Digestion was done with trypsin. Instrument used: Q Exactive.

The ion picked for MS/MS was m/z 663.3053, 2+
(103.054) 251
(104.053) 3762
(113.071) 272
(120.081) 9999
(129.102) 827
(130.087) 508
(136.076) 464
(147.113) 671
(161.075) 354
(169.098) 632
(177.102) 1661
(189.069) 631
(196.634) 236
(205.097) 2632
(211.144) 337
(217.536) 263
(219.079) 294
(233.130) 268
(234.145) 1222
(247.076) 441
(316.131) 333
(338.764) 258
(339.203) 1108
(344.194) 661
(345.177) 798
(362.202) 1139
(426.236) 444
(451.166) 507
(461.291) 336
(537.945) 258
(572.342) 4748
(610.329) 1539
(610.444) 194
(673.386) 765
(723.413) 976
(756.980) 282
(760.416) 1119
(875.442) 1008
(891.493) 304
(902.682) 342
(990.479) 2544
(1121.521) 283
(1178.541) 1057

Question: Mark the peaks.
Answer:
147.113	y(1)
234.145	y(2)
362.202	y(3)
572.342	y(5)
673.386	y(6)
760.416	y(7)
875.442	y(8)
990.479	y(9)
1121.521	y(10)
1178.541	y(11)
205.097	b(2)
451.166	b(4)
129.102	y(1)-H2O
130.087	y(1)-NH3
344.194	y(3)-H2O
345.177	y(3)-NH3
177.102	a(2)
161.075	int GM-CO
189.069	int GM
211.144	int PI
219.079	int MD-CO
247.076	int MD
339.203	int PIQ
426.236	int PIQS
104.053	immonium M
120.081	immonium F

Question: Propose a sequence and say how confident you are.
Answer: FGMDDSTPIQSK
Certainty: 0.99

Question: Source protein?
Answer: Protein translocase subunit SecA (secA, P28366), residues 561 to 572.